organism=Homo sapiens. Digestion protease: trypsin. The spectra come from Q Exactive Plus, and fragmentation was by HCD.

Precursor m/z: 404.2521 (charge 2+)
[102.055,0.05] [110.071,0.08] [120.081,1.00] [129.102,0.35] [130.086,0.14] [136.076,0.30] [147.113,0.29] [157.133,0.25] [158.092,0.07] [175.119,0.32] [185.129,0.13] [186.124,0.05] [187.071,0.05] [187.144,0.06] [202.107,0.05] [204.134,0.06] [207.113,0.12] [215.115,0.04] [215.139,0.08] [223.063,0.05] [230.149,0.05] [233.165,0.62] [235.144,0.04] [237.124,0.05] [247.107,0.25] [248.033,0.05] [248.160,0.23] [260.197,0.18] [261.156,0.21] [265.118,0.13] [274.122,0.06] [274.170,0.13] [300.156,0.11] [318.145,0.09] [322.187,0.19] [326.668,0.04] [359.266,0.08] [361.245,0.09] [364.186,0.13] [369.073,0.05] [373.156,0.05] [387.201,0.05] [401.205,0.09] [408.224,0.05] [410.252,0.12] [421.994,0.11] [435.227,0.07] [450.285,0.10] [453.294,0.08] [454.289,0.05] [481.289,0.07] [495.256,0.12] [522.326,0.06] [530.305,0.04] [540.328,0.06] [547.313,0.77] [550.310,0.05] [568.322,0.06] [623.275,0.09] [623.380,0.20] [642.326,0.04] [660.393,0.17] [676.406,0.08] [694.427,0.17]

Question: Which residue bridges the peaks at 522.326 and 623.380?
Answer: It works out to 101.054, which fits threonine (T) (residue mass 101.048).

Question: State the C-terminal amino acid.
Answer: K, that is, lysine.

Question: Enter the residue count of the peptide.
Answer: Peptide length = 7 residues.

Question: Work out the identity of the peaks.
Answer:
129.102 y1-18
130.086 y1-17
136.076 imm(Y)
147.113 y1
157.133 a2
185.129 b2
260.197 y2
359.266 y3
364.186 int. TYV
435.227 int. ATYV
522.326 y4
530.305 b5-18
623.380 y5
676.406 y6-18

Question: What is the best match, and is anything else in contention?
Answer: LATYVLK
Match confidence: high
Close rivals: -

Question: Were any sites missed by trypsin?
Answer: No.

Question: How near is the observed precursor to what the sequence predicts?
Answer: Calculated m/z 404.2524 implies an error of -0.7 ppm.